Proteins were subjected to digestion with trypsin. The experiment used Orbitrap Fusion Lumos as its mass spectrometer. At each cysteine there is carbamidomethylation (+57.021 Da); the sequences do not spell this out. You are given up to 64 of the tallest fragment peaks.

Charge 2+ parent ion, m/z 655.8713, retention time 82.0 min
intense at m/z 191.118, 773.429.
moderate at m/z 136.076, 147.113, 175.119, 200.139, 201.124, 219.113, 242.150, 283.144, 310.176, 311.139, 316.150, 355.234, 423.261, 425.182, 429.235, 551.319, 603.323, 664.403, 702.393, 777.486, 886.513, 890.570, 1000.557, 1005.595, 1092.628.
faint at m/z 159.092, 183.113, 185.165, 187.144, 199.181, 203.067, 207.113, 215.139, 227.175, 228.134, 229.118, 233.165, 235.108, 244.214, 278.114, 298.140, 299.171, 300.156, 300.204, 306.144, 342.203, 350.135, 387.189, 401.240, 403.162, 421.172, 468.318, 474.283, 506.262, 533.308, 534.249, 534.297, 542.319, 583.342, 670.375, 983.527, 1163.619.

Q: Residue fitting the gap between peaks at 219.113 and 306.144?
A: Peak-to-peak difference 87.031; matches serine (S), residue mass 87.032.

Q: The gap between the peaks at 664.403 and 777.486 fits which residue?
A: The spacing comes out at 113.083. That corresponds to leucine or isoleucine (L/I), residue mass 113.084.

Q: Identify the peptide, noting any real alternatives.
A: AFSDLLIQIYK - confident

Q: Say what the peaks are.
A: Imm-Y 136.076, y1 147.113, a2 191.118, internal-LL-CO 199.181, internal-DL-CO 201.124, internal-SD 203.067, internal-FS-CO 207.113, b2 219.113, internal-LL 227.175, internal-DL 229.118, internal-FS 235.108, internal-IQ 242.150, internal-SDL-H2O 298.140, b3 306.144, y2 310.176, internal-SDL 316.150, internal-DLL 342.203, internal-FSD 350.135, internal-LIQ 355.234, b4-H2O 403.162, b4 421.172, y3 423.261, internal-SDLL 429.235, internal-LLIQ 468.318, y4-H2O 533.308, y4-NH3 534.297, y4 551.319, y5 664.403, y6 777.486, y7 890.570, y8 1005.595, y9 1092.628
Likely also present: FYNIAVEWLR, charge 2, m/z 655.85; its peaks: y1 175.119, b2 311.139, b3 425.182, y3 474.283, y4 603.323, y5 702.393, y6 773.429, y7 886.513, y8 1000.557, y9 1163.619